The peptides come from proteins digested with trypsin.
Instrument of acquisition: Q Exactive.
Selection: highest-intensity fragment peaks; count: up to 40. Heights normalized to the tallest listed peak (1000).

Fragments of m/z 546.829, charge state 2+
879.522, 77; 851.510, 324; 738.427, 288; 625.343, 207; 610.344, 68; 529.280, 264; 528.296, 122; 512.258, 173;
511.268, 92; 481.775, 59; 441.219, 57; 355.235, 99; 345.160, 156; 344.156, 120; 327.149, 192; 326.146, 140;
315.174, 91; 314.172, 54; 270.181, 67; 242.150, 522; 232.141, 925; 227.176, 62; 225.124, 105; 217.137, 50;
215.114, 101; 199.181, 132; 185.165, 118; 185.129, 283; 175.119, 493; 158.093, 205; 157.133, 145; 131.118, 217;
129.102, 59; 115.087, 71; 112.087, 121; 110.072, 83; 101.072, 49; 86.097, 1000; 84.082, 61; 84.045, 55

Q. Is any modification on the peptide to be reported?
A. No reportable modification.

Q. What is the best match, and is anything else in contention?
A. LQILLAHER - near certain

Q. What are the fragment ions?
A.
84.045 → imm E-H2O
86.097 → imm L/I
101.072 → imm Q
110.072 → imm H
112.087 → imm R-NH3
157.133 → int LA-CO
158.093 → y1-NH3
175.119 → y1
185.129 → int LA
199.181 → int IL-CO
225.124 → b2-NH3
227.176 → int IL
242.150 → b2
355.235 → b3
441.219 → y3
481.775 → y8-NH3²⁺
512.258 → y4
625.343 → y5
738.427 → y6
851.510 → y7

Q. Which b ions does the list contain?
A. b2 and b3.

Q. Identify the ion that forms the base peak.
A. For m/z 86.097, the assignment is imm L/I: the immonium ion of leucine or isoleucine.

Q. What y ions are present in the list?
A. y1, y3, y4, y5, y6 and y7.